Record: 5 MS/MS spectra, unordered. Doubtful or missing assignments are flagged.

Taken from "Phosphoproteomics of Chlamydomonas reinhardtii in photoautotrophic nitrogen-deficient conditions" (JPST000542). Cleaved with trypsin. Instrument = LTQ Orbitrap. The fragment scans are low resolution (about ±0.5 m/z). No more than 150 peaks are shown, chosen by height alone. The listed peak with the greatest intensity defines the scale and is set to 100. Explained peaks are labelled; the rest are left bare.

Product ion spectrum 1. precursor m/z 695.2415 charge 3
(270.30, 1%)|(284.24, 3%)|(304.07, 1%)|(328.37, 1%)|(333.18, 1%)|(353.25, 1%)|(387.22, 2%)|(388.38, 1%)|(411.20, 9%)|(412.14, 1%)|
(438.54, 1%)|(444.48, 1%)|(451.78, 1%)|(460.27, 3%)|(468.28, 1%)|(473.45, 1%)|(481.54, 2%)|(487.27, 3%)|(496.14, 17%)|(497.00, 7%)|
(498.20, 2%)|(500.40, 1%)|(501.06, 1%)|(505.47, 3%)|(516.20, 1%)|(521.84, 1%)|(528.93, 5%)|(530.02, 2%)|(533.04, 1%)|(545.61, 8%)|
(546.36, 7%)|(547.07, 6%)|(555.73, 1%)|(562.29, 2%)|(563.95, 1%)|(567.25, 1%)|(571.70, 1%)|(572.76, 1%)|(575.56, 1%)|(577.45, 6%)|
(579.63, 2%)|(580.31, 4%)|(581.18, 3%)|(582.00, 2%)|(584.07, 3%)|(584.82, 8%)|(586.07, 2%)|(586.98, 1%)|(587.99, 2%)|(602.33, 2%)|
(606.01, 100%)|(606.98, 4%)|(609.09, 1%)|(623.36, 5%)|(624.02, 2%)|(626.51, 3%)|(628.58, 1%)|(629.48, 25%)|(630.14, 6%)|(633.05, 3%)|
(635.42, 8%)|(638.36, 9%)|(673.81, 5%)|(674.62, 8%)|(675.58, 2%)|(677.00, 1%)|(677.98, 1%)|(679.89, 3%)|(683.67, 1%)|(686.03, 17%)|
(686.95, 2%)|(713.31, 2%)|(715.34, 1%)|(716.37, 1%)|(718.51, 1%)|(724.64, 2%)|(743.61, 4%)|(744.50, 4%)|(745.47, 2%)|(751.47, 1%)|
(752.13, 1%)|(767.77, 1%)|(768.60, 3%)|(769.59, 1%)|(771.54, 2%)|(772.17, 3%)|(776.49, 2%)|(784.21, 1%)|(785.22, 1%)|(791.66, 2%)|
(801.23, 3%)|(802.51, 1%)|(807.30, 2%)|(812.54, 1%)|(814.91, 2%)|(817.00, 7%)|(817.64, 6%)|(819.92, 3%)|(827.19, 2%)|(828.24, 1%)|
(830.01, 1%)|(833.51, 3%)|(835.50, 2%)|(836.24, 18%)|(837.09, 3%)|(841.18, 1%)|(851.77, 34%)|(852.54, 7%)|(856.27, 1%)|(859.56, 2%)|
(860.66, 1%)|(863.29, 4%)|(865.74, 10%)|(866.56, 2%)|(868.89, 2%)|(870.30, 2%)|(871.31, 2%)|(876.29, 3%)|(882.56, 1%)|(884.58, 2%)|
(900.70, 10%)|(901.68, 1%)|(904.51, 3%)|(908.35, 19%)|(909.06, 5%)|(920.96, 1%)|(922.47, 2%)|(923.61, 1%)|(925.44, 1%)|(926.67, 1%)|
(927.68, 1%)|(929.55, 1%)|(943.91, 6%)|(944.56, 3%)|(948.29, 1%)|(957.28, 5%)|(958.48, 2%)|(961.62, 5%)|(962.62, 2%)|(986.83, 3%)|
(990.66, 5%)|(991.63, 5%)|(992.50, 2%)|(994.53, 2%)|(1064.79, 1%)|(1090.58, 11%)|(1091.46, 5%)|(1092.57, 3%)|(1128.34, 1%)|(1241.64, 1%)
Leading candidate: unidentified

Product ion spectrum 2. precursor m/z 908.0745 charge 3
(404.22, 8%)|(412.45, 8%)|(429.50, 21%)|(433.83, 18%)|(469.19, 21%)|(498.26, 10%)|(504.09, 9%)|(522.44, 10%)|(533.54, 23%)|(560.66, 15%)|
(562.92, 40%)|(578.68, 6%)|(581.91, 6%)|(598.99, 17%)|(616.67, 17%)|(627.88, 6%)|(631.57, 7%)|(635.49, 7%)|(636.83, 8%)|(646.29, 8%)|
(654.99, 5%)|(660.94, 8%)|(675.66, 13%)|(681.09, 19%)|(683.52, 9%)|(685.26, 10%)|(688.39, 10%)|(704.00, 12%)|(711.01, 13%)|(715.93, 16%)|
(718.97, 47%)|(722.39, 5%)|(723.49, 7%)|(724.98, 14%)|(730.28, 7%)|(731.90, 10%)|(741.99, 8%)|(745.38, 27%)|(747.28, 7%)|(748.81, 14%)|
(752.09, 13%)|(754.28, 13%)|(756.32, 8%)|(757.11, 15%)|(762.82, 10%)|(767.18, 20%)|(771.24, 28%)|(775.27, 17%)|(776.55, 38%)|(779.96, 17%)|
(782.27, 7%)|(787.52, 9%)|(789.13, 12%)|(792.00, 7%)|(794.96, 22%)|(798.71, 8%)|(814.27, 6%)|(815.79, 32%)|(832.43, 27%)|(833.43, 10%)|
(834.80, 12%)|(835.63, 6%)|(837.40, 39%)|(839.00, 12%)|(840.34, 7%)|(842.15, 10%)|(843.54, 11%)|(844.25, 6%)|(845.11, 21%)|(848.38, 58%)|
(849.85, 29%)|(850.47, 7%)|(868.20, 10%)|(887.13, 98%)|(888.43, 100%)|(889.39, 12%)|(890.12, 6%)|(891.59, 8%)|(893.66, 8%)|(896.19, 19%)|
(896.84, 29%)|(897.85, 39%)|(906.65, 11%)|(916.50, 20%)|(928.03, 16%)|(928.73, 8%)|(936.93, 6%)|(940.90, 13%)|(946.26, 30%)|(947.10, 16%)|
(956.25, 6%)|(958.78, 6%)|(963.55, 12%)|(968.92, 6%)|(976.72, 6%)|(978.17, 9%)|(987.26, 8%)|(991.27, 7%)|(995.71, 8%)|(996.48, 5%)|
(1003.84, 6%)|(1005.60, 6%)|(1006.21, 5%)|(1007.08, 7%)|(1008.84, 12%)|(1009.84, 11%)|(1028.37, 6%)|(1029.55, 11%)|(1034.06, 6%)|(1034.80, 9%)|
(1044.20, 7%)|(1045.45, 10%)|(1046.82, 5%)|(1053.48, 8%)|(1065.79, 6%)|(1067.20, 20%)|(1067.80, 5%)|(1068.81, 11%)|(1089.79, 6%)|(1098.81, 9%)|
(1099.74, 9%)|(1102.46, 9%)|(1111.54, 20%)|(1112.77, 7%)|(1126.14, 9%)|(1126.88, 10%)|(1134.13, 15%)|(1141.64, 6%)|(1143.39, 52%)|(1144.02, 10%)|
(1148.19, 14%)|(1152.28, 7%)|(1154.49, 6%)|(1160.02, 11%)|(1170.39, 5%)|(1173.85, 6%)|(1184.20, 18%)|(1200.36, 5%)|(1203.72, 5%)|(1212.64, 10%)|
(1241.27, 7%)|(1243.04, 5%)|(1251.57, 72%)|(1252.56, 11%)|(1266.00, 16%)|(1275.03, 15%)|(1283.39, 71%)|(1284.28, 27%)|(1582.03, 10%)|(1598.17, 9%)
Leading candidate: no peptide assigned

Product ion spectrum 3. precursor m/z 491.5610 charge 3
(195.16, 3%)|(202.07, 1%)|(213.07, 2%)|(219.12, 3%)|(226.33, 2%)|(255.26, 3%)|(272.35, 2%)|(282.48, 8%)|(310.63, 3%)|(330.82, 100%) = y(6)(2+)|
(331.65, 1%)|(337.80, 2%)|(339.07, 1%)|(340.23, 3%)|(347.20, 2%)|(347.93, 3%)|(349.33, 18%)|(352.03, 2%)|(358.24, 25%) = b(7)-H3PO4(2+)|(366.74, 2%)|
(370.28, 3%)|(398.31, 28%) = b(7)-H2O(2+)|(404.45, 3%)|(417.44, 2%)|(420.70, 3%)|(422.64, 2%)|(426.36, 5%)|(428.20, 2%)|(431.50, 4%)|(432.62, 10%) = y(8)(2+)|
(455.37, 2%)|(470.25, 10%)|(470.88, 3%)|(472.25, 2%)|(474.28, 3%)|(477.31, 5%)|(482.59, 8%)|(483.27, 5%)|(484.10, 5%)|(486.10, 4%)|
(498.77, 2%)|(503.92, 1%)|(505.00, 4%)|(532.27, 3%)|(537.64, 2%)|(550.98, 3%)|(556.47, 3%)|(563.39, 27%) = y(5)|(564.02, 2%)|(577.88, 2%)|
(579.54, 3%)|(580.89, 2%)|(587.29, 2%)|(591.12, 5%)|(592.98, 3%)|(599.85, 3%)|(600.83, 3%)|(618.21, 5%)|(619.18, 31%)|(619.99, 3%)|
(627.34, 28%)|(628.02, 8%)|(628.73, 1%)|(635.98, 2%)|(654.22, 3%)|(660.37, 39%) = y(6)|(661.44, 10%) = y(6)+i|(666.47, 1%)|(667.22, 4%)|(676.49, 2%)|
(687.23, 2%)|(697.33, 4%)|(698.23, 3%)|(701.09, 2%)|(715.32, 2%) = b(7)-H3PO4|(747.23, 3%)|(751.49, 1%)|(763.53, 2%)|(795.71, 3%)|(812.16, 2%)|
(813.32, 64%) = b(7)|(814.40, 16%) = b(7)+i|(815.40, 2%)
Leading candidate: RSS(+79.97)PTGM(+15.99)PPPPPR (0.65); or RS(+79.97)SPTGM(+15.99)PPPPPR (0.25)

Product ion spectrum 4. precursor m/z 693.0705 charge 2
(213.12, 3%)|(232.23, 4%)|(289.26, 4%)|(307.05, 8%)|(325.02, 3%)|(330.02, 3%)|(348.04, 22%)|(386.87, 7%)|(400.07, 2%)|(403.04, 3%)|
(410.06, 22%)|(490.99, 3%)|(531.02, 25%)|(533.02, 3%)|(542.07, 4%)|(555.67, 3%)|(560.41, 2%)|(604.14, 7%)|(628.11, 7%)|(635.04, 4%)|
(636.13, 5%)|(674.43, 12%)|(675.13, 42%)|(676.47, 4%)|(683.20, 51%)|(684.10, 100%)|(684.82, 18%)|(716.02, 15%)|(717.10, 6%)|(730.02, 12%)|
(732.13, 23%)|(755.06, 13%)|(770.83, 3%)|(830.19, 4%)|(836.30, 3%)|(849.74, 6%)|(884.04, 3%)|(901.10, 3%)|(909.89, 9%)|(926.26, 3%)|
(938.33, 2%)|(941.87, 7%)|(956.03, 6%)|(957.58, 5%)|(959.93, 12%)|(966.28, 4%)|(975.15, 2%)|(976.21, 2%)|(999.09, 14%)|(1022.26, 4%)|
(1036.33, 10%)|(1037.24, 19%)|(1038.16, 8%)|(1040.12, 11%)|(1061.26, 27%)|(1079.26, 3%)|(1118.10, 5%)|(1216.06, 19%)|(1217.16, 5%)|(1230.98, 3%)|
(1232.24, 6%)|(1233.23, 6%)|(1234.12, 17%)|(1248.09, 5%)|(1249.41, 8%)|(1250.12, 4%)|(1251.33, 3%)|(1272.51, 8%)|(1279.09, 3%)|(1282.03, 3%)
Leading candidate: unassigned

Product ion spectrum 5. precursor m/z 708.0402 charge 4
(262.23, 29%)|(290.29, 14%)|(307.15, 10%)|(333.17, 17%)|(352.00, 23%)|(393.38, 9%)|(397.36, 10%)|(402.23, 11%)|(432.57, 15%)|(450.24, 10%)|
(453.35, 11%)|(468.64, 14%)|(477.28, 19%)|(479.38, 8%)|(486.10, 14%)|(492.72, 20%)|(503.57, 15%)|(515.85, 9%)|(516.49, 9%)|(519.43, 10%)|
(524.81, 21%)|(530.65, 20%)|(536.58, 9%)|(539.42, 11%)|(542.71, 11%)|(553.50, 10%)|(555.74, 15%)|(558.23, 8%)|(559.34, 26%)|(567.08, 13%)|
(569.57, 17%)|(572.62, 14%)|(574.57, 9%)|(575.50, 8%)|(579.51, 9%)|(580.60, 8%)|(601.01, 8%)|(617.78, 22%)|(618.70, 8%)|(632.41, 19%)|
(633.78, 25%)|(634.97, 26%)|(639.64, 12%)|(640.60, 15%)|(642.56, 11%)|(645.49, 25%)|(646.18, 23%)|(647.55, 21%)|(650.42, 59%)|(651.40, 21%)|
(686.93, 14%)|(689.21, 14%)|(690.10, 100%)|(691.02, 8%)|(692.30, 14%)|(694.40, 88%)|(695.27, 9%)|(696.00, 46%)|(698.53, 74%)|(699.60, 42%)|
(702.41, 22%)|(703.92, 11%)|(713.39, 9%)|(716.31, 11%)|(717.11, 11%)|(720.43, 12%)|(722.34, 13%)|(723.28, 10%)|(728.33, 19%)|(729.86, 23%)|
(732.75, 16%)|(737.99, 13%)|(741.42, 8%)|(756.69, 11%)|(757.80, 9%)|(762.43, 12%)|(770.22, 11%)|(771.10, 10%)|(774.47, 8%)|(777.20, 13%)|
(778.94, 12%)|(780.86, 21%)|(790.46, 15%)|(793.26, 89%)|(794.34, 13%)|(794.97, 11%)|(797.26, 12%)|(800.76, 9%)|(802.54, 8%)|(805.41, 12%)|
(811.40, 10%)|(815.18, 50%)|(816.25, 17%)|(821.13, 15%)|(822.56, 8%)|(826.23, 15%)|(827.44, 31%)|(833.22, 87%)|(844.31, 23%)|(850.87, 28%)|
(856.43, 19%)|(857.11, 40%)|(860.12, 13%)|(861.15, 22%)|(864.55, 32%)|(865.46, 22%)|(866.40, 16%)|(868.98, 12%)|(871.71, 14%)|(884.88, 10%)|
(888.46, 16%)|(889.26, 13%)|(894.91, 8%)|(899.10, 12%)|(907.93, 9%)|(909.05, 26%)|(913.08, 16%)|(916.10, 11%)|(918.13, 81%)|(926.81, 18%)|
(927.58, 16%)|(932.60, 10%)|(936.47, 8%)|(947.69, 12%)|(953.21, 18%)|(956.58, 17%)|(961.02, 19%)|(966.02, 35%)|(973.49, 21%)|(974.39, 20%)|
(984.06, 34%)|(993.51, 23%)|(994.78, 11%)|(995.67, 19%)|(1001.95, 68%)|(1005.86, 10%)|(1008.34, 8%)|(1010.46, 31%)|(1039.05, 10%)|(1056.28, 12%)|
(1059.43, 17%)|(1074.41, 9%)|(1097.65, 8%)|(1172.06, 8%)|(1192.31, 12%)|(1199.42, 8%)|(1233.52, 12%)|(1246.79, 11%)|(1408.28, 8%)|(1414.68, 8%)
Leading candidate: unknown